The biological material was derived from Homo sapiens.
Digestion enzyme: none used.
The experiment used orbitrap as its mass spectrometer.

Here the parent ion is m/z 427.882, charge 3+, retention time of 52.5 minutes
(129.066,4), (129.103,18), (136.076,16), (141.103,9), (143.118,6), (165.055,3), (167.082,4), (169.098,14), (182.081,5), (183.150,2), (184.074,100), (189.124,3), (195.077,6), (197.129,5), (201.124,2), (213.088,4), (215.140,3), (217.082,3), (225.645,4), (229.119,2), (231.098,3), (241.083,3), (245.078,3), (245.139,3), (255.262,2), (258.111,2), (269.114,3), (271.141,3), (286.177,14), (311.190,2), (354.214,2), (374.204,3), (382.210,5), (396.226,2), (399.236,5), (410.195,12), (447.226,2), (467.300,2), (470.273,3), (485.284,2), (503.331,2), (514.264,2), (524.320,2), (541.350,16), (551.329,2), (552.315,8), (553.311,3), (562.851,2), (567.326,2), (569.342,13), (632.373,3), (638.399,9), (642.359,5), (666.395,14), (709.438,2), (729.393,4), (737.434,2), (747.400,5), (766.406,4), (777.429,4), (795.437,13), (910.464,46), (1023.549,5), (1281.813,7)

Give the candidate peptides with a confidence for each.
EEIDEIRKSY, secure

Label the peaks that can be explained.
910.46 y(7) | 136.08 Imm-Y | 666.40 y(5) | 795.44 y(6) | 182.08 y(1) | 1023.55 y(8) | 399.24 int(EIR) | 777.43 y(6)-H2O | 241.08 b(2)-H2O | 553.31 y(4) | 269.11 y(2) | 231.10 a(2) | 447.23 y(7)-NH3(2+) | 514.26 int(DEIR)

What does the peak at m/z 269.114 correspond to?
The ion at m/z 269.114 is y(2), corresponding to the last 2 residues (SY), charge 1+.

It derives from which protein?
FK506-binding protein 15 (FKBP15, Q5T1M5), residues 759 to 768.

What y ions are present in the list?
y1, y2, y4, y5, y6, y7 and y8.